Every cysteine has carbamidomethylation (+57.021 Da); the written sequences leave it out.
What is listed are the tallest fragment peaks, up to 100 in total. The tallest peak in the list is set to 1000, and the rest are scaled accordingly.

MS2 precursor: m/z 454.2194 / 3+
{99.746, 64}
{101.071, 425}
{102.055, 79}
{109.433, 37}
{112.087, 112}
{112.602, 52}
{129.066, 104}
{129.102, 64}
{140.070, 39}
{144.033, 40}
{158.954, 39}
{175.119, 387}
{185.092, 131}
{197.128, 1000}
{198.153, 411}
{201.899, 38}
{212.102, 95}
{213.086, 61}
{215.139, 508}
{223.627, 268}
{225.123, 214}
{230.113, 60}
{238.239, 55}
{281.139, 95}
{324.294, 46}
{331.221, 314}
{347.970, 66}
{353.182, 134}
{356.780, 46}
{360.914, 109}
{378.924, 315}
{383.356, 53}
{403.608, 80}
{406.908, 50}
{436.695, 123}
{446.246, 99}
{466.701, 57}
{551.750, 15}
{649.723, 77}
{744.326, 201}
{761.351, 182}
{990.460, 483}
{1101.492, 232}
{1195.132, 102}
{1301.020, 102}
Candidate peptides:
1. ELQTQAEDDRR (99%)
Modifications: none
Elemental formula: C53H89N19O23
Theoretical neutral mass: 1359.6379 Da
Mass error: -1.1 ppm
Precursor neutral mass: 1359.636 Da
Assignments:
- 101.07: immonium Q
- 102.06: a1
- 112.09: immonium R-NH3
- 175.12: y1
- 212.10: int(QT-H2O)
- 215.14: a2
- 223.63: y3++
- 225.12: b2-H2O
- 230.11: int(QT)
- 281.14: y4++
- 331.22: y2
- 353.18: b3-H2O
- 436.70: y7-NH3++
- 446.25: y3
- 744.33: y6-NH3
- 761.35: y6
- 990.46: y8
- 1101.49: y9-NH3

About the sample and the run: The sample was prepared from Schistosoma mansoni. Sample details: material: esophageal fragment of adult worm; time: adult, 45 days after mouse infection. The proteins had been digested by trypsin. Mass spectrometer used: Q Exactive HF.